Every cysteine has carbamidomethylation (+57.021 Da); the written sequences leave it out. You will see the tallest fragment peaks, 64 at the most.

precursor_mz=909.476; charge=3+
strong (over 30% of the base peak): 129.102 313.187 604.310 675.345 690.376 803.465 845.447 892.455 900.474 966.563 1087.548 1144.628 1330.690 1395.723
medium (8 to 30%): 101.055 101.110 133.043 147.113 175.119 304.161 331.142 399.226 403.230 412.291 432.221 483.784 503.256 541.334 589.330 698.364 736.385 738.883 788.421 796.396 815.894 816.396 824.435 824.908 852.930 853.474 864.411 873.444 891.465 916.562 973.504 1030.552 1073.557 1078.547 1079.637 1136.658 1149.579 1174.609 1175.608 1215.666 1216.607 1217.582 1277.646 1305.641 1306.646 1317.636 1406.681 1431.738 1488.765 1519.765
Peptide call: ASLKPGDIALLGCLTEGGQGLATANNGK
Match probability: 0.99
Modified residues: only the fixed ones
Theoretical neutral mass: 2725.4069 Da
Source protein: site-specific DNA-methyltransferase (adenine-specific) (DW075_01165, A0A415G1J1)
Protein positions: 968-995
Species: Bacteroides xylanisolvens
Measured neutral mass: 2725.406 Da
Peak identities:
129.102 → y1-H2O
133.043 → imm. C(cam)
147.113 → y1
331.142 → int(LGC)
432.221 → y4
483.784 → b10(2+)
503.256 → y5
604.310 → y6
675.345 → y7
788.421 → y8
845.447 → y9
853.474 → b9
966.563 → b10
973.504 → y10
1078.547 → y22-NH3(2+)
1079.637 → b11
1087.548 → y12
1136.658 → b12
1216.607 → y13
1317.636 → y14
Apparently also in the isolation window: GLKLEQATIEMLGTADK/2 at m/z 909.48, with b4 412.291, b5 541.334, y8 864.411, y11 1149.579, y12 1277.646, y13 1406.681, y14 1519.765

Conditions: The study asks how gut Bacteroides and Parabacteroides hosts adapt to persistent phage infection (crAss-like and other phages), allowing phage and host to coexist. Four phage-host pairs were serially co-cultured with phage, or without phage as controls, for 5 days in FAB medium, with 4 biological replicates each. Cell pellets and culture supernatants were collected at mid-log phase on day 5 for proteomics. Protein digestion was performed with trypsin. Instrument and fragmentation method: Orbitrap Exploris 480, HCD.